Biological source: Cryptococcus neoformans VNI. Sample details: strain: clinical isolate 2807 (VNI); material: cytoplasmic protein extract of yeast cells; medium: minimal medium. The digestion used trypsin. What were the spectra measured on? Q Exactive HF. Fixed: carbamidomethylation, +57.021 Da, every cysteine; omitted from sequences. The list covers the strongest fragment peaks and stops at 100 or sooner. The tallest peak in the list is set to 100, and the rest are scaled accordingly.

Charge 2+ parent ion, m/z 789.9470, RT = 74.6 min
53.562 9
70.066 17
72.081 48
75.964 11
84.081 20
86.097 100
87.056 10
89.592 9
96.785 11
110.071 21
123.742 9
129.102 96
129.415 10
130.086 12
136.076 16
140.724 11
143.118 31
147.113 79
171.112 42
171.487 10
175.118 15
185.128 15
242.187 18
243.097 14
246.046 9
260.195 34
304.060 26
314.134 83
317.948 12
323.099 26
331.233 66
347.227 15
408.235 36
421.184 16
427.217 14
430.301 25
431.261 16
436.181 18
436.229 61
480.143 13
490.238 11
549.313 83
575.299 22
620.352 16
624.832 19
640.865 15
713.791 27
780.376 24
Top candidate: AVAGHLADTEALVALK
Probability: 0.99
Runners-up: n/a
Modified residues: none
Calculated mass: 1577.8777 Da
Precursor error: +1.1 ppm
Matched intensity: 65%
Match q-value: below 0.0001
Taxon: Cryptococcus neoformans
Fragment matches: imm(V) at 72.081, imm(K-NH3) at 84.081, imm(L/I) at 86.097, imm(H) at 110.071, y1-H2O at 129.102, y1-NH3 at 130.086, a2 at 143.118, y1 at 147.113, b2 at 171.112, internal LA at 185.128, y2-H2O at 242.187, y2 at 260.195, y3 at 331.233, a5 at 408.235, y4 at 430.301, b5 at 436.229, b6 at 549.313, b12++ at 575.299, b7 at 620.352, b13++ at 624.832, y12++ at 640.865